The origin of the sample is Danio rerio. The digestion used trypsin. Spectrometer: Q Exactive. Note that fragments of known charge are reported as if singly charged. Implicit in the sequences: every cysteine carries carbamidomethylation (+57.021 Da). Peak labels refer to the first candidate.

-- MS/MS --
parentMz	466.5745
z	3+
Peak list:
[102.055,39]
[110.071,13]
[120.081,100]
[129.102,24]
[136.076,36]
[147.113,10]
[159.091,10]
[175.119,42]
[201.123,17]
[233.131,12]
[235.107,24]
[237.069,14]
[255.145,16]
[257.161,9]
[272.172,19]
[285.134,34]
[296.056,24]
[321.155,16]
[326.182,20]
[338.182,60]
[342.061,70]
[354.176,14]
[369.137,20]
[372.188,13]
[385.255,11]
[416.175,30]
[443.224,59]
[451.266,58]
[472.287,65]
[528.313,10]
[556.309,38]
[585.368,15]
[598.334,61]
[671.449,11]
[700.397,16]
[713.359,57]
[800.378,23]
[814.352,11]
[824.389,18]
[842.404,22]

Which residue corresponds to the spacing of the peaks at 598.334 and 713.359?
The residue matching the gap of 115.025 is aspartate (D), residue mass 115.027.

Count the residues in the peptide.
The peptide is 12 residues long.

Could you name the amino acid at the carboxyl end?
It is arginine (R).

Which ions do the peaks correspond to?
175.119 y1 +R, 338.182 y2 +Y, 451.266 y3 +L, 598.334 y4 +F, 713.359 y5 +D, 842.404 y6 +E, 257.161 b3 +KGA, 372.188 b4 +D, 443.224 b5 +A, 556.309 b6 +L, 800.378 b8 +ED, 321.155 y2-NH3, 824.389 y6-H2O, 120.081 b3-H2O^2, 354.176 b4-H2O, 528.313 a6, 102.055 imm E, 136.076 imm Y

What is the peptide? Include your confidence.
  KGADALEDFLYR: very high, 99%